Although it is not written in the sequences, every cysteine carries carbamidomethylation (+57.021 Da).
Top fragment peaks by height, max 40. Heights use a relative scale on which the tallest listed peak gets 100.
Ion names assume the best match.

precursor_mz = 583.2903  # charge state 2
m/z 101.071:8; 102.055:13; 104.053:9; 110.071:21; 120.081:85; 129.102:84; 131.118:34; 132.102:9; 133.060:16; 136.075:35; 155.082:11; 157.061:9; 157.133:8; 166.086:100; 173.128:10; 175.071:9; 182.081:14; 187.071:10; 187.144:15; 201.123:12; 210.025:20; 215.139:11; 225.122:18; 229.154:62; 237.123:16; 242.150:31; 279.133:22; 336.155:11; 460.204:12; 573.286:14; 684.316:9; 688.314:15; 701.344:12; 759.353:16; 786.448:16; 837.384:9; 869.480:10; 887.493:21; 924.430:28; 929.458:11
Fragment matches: y_1 +F at 166.086 | y_2 +A at 237.123 | y_8 at 924.430 | b_2 +IQ at 242.150 | b_6 at 701.344 | b_8 +ID at 929.458 | b_2-NH3 at 225.122 | b_6-NH3 at 684.316 | internal SDKE at 460.204 | Imm-Q at 101.071 | Imm-E at 102.055 | Imm-F at 120.081
Sequence: IQSDKEIDAF
Match probability: 0.99
Modifications: none; Formula: C51H80N12O19; Precursor error: -0.2 ppm; Protein: Choline dehydrogenase, mitochondrial (CHDH, Q8NE62); Residues: 492-501; Precursor neutral mass: 1164.566 Da; Cleavage: one end was not made by the enzyme; Order taken from the database: I1-Q2, S3-E6, I7-D8

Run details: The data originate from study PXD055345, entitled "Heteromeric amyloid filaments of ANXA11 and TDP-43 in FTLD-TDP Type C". Organism(s): Homo sapiens. The sample: material: prefrontal cortex, sarkosyl-insoluble filament extract; clinical group: FTLD-TDP type C; extract: sarkosyl-insoluble, chymotrypsin digest; fraction: 1. The proteins were cleaved with chymotrypsin. Fragment spectra were generated by HCD and measured on Q Exactive Plus.